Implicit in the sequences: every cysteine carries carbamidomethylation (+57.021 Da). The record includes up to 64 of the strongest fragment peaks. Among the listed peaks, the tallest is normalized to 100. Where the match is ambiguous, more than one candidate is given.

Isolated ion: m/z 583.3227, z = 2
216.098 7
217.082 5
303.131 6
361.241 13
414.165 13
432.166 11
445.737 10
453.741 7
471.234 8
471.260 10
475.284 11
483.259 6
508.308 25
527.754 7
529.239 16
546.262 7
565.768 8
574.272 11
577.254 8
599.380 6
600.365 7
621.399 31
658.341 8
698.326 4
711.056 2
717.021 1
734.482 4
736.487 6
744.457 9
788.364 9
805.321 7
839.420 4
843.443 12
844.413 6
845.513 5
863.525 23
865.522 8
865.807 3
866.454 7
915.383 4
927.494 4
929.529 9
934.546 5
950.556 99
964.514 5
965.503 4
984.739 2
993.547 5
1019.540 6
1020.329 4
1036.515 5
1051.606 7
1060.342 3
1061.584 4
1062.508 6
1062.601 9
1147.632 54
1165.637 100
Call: NTSELLFK(hib)K
Confidence: strong, 85%
Molecular formula: C53H88N12O17
Precursor mass error: -7.0 ppm
Explained intensity: 36%
Source protein: Oxidoreductase NAD-binding domain-containing protein 1 (Oxnad1, Q8VE38)
Residues: 217-225
Species: Mus musculus
Precursor neutral mass: 1164.631 Da
Identified fragments: 216.098 -> b2, 303.131 -> b3, 361.241 -> y2, 414.165 -> b4-18, 508.308 -> y3, 621.399 -> y4, 658.341 -> b6, 734.482 -> y5, 845.513 -> y6-18, 863.525 -> y6, 950.556 -> y7, 1019.540 -> b8, 1051.606 -> y8

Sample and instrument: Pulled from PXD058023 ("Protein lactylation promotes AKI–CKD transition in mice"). The analysed material came from Mus musculus. Experimental condition: material: kidney. enzyme=trypsin. Instrument | timsTOF Pro. Fragment m/z values are singly charged equivalents where a charge could be assigned, and as recorded otherwise.